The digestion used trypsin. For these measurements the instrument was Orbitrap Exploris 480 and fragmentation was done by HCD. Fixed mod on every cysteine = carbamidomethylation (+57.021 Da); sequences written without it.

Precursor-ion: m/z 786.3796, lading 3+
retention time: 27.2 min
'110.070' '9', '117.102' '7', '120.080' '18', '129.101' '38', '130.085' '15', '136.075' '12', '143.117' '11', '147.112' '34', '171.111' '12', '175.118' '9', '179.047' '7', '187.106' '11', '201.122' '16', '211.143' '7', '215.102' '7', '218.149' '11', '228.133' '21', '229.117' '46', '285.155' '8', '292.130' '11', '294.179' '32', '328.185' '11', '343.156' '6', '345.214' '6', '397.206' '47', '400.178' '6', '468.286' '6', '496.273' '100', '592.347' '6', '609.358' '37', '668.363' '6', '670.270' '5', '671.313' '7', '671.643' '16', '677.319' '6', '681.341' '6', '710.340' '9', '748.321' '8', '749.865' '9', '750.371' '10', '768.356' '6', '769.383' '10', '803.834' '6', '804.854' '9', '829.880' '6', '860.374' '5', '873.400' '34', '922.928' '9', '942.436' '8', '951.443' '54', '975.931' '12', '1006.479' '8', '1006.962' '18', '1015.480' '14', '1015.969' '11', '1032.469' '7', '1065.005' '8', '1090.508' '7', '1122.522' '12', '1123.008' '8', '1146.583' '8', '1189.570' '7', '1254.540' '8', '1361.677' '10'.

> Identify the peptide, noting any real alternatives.
IDVQGVSCHGSAPERGDNAIFK
Confidence: 0.99

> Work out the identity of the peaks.
immonium H at 110.07 | immonium F at 120.08 | y1-H2O at 129.10 | y1-NH3 at 130.09 | y1 at 147.11 | int. VS at 187.11 | a2 at 201.12 | int. DV at 215.10 | int. VQ at 228.13 | b2 at 229.12 | int. VQG at 285.16 | y2 at 294.18 | b3 at 328.19 | int. DVQ at 343.16 | int. DVQG at 400.18 | y5 at 592.35 | y19(3+) at 677.32 | y13(2+) at 681.34 | y20(3+) at 710.34 | y14(2+) at 749.87 | y14(2+) M+1 at 750.37 | y15(2+) at 829.88 | y16(2+) at 873.40 | y17(2+) at 922.93 | y18-H2O(2+) at 942.44 | y18(2+) at 951.44 | b19(2+) at 975.93 | y19-H2O(2+) at 1006.48 | y19-NH3(2+) at 1006.96 | y19(2+) at 1015.48 | b20(2+) at 1032.47 | y20(2+) at 1065.01 | y21(2+) at 1122.52 | y10 at 1146.58 | y13 at 1361.68